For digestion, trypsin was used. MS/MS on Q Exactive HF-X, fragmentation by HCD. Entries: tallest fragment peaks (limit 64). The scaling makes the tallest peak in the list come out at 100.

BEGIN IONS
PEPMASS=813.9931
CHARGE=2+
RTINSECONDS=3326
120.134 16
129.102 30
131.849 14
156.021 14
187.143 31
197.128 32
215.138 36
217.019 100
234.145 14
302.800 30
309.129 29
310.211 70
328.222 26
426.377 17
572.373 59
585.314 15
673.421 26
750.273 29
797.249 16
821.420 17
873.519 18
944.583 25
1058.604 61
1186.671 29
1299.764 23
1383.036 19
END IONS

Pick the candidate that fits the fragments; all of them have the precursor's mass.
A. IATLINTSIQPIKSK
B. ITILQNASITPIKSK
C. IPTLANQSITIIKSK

(B)
How many b and y ions does each candidate match? 2 for A, 9 for B and 1 for C.

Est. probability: 0.99
What each peak is: 129.10 [y1-H2O] | 187.14 [a2] | 197.13 [b2-H2O] | 215.14 [b2] | 234.15 [y2] | 310.21 [b3-H2O] | 328.22 [b3] | 572.37 [y5] | 673.42 [y6] | 944.58 [y9] | 1058.60 [y10] | 1186.67 [y11] | 1299.76 [y12]